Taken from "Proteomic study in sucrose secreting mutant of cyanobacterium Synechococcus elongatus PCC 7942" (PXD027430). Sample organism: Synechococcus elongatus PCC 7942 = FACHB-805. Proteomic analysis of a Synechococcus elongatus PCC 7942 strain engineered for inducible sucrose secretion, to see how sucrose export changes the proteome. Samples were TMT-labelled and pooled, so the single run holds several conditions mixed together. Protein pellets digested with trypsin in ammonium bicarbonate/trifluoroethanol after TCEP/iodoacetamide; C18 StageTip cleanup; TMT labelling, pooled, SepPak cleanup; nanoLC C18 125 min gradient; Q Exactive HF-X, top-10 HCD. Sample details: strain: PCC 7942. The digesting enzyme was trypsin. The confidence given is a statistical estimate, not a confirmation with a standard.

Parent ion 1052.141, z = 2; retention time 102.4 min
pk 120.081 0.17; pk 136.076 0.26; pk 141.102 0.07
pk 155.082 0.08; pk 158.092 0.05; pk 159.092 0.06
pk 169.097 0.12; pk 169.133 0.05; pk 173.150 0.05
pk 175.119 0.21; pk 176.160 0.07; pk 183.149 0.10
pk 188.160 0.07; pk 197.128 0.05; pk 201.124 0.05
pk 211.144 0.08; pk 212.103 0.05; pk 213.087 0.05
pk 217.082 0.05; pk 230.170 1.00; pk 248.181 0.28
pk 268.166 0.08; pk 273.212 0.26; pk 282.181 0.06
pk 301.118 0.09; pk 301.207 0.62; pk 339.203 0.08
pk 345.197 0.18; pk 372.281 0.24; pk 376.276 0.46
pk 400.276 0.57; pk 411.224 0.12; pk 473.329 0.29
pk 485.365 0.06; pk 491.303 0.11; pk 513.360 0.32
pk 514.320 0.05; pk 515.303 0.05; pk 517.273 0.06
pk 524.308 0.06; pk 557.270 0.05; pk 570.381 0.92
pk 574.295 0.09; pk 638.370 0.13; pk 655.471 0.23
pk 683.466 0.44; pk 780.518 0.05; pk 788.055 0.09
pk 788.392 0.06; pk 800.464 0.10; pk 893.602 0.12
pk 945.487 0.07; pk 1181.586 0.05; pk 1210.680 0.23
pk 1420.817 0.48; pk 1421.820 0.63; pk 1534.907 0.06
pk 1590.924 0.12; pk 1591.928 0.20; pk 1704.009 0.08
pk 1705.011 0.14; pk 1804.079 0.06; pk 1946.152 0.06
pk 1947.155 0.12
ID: [TMT6plex]-AVLGLPIPAIELLGPSASR - confident, 99%
Formula: C94[13C]4H168N23[15N]O26
Calculated mass: 2102.2666 Da
Share of listed intensity explained: 71%
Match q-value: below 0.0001
Organism: Synechococcus elongatus
Precursor neutral mass: 2102.267 Da
Marked peaks:
ion	m/z
y1	175.119
y5	517.273
y6	574.295
y8	800.464
y12	1210.680
y14	1420.817
y16	1590.924
y17	1704.009
b1	301.207
b2	400.276
b3	513.360
b4	570.381
b5	683.466
b6	780.518
b7	893.602
y1-17	158.092
y6-17	557.270
a1	273.212
a2	372.281
a3	485.365
a5	655.471
internal-PA-28	141.102
internal-GP	155.082
internal-PA	169.097
internal-LP-28	183.149
internal-LP	211.144
internal-GLP	268.166
internal-IPA	282.181
internal-PAIE	411.224
internal-PAIEL	524.308
intact tag	230.170
y14 isotope	1421.820
y16 isotope	1591.928
y17 isotope	1705.011